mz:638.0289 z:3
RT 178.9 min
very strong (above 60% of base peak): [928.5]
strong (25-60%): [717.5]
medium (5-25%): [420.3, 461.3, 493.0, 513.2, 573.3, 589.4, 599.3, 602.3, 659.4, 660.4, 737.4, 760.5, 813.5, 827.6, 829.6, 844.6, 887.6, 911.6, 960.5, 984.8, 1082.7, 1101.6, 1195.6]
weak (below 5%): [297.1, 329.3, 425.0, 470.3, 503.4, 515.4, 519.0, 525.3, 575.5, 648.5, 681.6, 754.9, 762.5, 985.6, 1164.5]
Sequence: APTLWFLVPGIGAQGGSLK
Certainty: near certain, 99%
PTMs: none; Elemental formula: C91H142N22O23; Calculated monoisotopic mass: 1911.0618 Da; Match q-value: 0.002
Annotated peaks:
y5: 461.3
y6: 589.4
y7: 660.4
y8: 717.5
y10: 887.6
y11: 984.8
y11++: 493.0
b7: 829.6
b8: 928.5
b10: 1082.7
b11: 1195.6
y3-H2O: 329.3

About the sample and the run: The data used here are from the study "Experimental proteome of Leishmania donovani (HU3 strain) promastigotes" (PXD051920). Species sampled: Leishmania donovani. Recorded for this sample: strain: HU3; material: promastigote cells; time: mid-logarithmic growth phase; medium: RPMI with 10% fetal bovine serum and hemin. Protein cleavage by trypsin. Mass spectrometer: LTQ Orbitrap Velos. Expect fragment mass errors of up to 0.5 m/z.